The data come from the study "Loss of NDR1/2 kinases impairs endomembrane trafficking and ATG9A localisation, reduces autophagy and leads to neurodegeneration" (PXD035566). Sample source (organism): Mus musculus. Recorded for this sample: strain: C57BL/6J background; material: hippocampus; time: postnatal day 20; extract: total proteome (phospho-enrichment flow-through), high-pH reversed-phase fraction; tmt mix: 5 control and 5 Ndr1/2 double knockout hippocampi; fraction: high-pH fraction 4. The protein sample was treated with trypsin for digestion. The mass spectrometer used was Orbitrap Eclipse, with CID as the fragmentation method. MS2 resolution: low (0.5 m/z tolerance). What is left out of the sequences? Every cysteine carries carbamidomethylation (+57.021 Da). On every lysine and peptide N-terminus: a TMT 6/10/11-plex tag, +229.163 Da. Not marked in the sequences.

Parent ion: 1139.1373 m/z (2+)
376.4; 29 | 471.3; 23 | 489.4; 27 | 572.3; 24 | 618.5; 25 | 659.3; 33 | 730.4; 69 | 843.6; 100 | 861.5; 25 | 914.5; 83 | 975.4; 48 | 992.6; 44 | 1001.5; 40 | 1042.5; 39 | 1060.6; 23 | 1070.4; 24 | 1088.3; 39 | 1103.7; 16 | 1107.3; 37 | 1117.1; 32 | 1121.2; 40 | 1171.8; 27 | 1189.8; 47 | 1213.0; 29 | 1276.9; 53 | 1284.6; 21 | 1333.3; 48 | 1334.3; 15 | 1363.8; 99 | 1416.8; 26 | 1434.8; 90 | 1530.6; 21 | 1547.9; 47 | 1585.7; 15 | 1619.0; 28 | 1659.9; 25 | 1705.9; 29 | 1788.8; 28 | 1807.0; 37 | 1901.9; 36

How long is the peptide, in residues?
Peptide length = 18 residues.

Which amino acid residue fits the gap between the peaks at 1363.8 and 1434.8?
That is a gap of 71.0, so it matches alanine (A) (residue mass 71.0).

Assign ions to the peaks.
843.6  b7
1363.8  y10
1434.8  y11
914.5  b8
730.4  b6
1276.9  y9
975.4  y6
1189.8  y8 or b11
1547.9  y12
1001.5  b9
1807.0  y15
1901.9  b17
659.3  b5
376.4  y1
1705.9  y14
1619.0  y13
1788.8  b16
1171.8  b11-H2O or y8-H2O
489.4  y2
1416.8  b13
618.5  y3
861.5  y5
1659.9  b15
572.3  b4
1060.6  a10
471.3  b3
1284.6  b12-H2O
1530.6  b14

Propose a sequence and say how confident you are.
AGITSALASSTLNNEELK
Match probability: 99%
Alternative assignments: none

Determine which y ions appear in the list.
y1, y2, y3, y5, y6, y9, y10, y11, y12, y13, y14 and y15.

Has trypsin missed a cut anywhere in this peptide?
Zero missed sites.

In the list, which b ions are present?
b3, b4, b5, b6, b7, b8, b9, b13, b14, b15, b16 and b17.